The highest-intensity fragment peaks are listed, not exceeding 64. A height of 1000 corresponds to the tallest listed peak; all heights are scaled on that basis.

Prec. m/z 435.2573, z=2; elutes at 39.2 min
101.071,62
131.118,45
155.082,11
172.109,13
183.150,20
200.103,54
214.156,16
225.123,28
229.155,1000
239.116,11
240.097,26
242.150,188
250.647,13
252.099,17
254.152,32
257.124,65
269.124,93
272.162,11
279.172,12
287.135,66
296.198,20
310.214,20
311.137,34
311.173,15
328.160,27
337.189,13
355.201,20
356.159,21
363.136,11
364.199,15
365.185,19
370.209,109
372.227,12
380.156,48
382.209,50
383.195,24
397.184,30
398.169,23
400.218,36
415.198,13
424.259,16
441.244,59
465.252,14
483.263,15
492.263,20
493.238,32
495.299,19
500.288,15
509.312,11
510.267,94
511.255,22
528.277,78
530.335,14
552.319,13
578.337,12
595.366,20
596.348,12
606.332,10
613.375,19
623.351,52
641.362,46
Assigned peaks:
ion	m/z
y2 +PL	229.155
b2 +LQ	242.150
b3 +Q	370.209
b4 +A	441.244
b5 +S	528.277
b6 +L	641.362
b2-NH3	225.123
b5-H2O	510.267
b5-NH3	511.255
b6-H2O	623.351
a2	214.156
internal-QA-CO	172.109
internal-QA	200.103
internal-ASL-H2O	254.152
internal-QQ	257.124
internal-QAS-H2O	269.124
internal-ASL	272.162
internal-QAS	287.135
internal-QQA	328.160
internal-QASL	400.218
imm Q	101.071
Candidates, best first: {"LQQASLPL": "95%"}
Formula: C39H68N10O12
Precursor error: -2.0 ppm
Explained intensity: 73%
From protein: Chymotrypsinogen A (P00766)
Organism: Bos taurus
Observed mass: 868.500 Da
Termini: one end was not made by the enzyme
Order not shown by the fragments: L1-Q2, P7-L8

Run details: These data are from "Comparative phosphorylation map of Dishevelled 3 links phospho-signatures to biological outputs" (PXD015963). Derived from Homo sapiens. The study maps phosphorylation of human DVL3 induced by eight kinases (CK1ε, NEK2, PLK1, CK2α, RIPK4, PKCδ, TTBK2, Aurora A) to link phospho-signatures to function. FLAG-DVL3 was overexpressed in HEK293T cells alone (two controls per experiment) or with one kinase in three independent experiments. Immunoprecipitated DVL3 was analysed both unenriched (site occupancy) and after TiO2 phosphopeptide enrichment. Conditions of this sample: strain: HEK293T; material: cells, anti-FLAG immunoprecipitate (DVL3 gel band); genotype: FLAG-DVL3 overexpression; treatment: TTBK2 co-expression; extract: unenriched digest. Enzyme used for proteolysis: trypsin. Run on LTQ Orbitrap Elite, fragmented with HCD.